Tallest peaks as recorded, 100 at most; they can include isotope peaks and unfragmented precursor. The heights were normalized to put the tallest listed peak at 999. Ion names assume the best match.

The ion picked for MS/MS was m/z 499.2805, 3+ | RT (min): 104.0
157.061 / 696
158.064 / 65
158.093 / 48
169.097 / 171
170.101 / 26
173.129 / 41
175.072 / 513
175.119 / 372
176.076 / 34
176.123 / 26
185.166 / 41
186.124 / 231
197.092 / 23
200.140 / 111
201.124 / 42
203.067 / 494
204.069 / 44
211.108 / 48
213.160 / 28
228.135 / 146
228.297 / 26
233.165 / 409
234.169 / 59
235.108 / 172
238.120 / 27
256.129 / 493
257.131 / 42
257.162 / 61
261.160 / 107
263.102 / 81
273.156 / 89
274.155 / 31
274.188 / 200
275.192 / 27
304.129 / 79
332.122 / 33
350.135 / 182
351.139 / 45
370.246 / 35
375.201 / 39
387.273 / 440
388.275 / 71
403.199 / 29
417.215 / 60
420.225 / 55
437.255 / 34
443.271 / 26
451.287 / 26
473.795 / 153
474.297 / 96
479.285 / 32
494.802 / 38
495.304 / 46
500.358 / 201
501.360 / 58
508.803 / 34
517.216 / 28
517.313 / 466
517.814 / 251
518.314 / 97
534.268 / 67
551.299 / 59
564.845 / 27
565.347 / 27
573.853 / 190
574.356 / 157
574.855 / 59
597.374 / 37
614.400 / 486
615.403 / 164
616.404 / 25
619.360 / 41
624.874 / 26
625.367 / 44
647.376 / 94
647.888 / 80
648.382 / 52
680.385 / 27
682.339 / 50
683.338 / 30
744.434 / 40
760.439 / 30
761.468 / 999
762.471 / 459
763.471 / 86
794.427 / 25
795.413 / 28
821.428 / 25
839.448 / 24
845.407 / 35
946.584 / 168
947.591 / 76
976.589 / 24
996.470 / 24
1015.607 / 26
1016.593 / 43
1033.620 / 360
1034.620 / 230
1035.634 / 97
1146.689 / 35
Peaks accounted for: {"761.47": "y6", "175.07": "a2", "203.07": "b2", "614.40": "y5", "517.31": "y8++", "762.47": "y6 isotope", "387.27": "y3", "233.17": "internal-FL-CO", "175.12": "y1", "1033.62": "y8", "517.81": "y8++ isotope", "1034.62": "y8 isotope", "274.19": "y2", "573.85": "y9++", "350.14": "b3", "235.11": "internal-DF-CO", "946.58": "y7", "615.40": "y5 isotope", "574.36": "y9++ isotope", "473.80": "y7++", "228.14": "internal-NI", "200.14": "internal-NI-CO", "261.16": "internal-FL", "518.31": "y8++ 2nd isotope", "474.30": "y7++ isotope", "273.16": "internal-SK[Carbamidomethyl]", "763.47": "y6 2nd isotope", "263.10": "internal-DF", "947.59": "y7 isotope", "388.28": "y3 isotope", "534.27": "internal-SK[Carbamidomethyl]FN", "257.16": "y2-NH3", "234.17": "internal-FL-CO isotope", "574.86": "y9++ 2nd isotope", "420.23": "internal-SK[Carbamidomethyl]F", "158.09": "y1-NH3", "351.14": "b3 isotope", "204.07": "b2 isotope", "1016.59": "y8-NH3", "201.12": "internal-LS", "173.13": "internal-LS-CO", "185.17": "internal-LV-CO", "744.43": "y6-NH3", "375.20": "internal-FNI", "597.37": "y5-NH3", "1146.69": "y9", "370.25": "y3-NH3", "176.08": "a2 isotope", "508.80": "y8-NH3++", "332.12": "b3-H2O", "213.16": "internal-LV", "564.85": "y9-H2O++", "565.35": "y9-H2O++ isotope", "275.19": "y2 isotope", "1015.61": "y8-H2O", "176.12": "y1 isotope", "616.40": "y5 2nd isotope", "996.47": "b8"}
Ranked matches: {"SDFLSK[Carbamidomethyl]FNILVR": "90%"}
Molecular formula: C69H110N18O19; Monoisotopic mass: 1494.8195 Da; Intensity explained: 73%; Backbone bonds with an ion: 10 of 11; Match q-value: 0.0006; Observed mass: 1494.820 Da; Stretches of unproven order: S1-D2

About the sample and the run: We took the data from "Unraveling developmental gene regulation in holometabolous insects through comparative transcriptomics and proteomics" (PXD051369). Sample source (organism): Bombyx mori. Experimental condition: material: whole animal; time: egg, freshly laid (white); stage: egg. Enzymatic digestion was performed using trypsin. The instrument was Orbitrap Exploris 480, and the fragmentation method was HCD.